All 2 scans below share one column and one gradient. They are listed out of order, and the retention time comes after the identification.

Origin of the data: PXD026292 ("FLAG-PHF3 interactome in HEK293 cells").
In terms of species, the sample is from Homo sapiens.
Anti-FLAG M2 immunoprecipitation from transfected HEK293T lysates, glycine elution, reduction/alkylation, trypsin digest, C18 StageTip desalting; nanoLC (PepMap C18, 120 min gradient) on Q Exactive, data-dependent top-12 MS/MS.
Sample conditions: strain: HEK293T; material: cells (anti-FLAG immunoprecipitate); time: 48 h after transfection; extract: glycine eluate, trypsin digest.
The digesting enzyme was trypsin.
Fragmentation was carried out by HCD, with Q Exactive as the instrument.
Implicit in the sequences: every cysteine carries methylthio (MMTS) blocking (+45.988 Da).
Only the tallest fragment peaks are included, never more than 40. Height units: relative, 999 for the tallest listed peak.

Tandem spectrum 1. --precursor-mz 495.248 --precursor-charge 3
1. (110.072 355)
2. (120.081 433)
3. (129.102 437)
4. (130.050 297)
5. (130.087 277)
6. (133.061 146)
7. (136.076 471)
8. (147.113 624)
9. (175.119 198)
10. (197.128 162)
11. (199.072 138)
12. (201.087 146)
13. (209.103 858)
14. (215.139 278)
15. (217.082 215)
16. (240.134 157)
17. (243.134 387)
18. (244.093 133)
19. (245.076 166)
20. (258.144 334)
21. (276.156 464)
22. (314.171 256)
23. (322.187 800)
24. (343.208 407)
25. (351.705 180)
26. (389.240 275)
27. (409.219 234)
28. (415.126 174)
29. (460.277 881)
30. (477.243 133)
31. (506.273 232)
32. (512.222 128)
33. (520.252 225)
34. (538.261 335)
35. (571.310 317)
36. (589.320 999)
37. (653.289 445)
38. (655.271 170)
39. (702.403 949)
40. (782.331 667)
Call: AHLSEN[+0.9840]ELEALEK - 99%
Explained peaks: imm(H) (110.072); y1-H2O (129.102); y1-NH3 (130.087); y1 (147.113); internal SE-H2O (199.072); internal EA (201.087); b2 (209.103); internal EL-CO (215.139); internal SE (217.082); internal EL (243.134); internal EN[+0.9840] (245.076); y2-H2O (258.144); y2 (276.156); internal LEA (314.171); b3 (322.187); y6^2+ (351.705); y3 (389.240); b4 (409.219); y4 (460.277); b5-H2O (520.252); b5 (538.261); y5-H2O (571.310); y5 (589.320); b6 (653.289); y6 (702.403); b7 (782.331)
Eluted at 71.9 min

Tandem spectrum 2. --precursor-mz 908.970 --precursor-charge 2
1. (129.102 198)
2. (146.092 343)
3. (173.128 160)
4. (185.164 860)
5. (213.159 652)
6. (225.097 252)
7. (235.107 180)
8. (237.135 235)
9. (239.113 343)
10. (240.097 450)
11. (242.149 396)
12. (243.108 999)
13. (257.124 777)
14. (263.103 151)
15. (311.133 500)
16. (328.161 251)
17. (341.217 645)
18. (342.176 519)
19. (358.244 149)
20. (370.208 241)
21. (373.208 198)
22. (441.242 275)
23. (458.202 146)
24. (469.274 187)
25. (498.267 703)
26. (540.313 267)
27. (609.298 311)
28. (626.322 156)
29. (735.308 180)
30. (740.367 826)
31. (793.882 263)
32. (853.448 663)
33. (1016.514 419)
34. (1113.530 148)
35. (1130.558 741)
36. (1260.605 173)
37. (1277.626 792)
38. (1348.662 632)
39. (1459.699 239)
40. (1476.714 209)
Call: VLQQAFNYLNQGVVHS - 99%
Explained peaks: a2 (185.164); b2 (213.159); y2-H2O (225.097); internal VH (237.135); internal LQ (242.149); y2 (243.108); internal QQ (257.124); internal QQA (328.161); b3 (341.217); y3 (342.176); internal LQQ (370.208); y4 (441.242); b4 (469.274); y5 (498.267); b5 (540.313); y6-NH3 (609.298); y6 (626.322); y7 (740.367); y14-H2O^2+ (793.882); y8 (853.448); y9 (1016.514); y10-NH3 (1113.530); y10 (1130.558); y11-NH3 (1260.605); y11 (1277.626); y12 (1348.662); y13-NH3 (1459.699); y13 (1476.714)
Eluted at 121.2 min